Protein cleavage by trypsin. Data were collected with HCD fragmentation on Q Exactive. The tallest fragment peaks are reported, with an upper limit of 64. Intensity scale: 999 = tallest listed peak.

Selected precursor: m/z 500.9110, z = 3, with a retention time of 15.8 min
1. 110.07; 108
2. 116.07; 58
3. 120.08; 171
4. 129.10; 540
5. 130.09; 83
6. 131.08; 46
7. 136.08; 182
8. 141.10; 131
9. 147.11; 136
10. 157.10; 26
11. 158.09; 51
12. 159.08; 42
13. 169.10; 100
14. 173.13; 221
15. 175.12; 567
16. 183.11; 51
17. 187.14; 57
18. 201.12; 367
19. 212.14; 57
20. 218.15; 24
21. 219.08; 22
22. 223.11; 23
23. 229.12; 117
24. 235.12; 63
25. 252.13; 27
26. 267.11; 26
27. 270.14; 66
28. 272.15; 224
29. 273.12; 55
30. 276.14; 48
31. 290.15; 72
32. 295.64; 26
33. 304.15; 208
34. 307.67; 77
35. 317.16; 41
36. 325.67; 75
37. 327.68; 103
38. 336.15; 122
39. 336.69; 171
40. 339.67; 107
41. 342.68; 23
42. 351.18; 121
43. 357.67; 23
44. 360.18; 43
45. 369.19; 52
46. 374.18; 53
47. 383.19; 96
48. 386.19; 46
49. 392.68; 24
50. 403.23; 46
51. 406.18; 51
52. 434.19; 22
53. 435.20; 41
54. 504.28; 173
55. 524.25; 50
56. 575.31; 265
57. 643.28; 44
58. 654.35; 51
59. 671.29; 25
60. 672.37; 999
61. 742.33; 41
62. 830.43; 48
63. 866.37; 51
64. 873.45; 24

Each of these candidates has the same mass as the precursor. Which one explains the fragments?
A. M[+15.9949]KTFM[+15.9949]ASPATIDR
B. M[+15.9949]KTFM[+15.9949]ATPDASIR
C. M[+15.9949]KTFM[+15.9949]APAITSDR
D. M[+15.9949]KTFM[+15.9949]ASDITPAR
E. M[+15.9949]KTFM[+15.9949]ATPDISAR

A fits best.

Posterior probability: 99%
Marked peaks:
175.12: y1
290.15: y2
403.23: y3
504.28: y4
575.31: y5
672.37: y6
336.69: y6 2+
830.43: y8
276.14: b2
524.25: b4
671.29: b5
336.15: b5 2+
742.33: b6
158.09: y1-NH3
273.12: y2-NH3
654.35: y6-H2O
327.68: y6-H2O 2+
212.14: b2-CH4SO
406.18: b7-H2O 2+
131.08: int AS-CO
141.10: int PA-CO
159.08: int AS
169.10: int PA
201.12: int ID-CO
219.08: int M[+15.9949]A
229.12: int ID
252.13: int PAT-H2O
270.14: int PAT
120.08: imm. F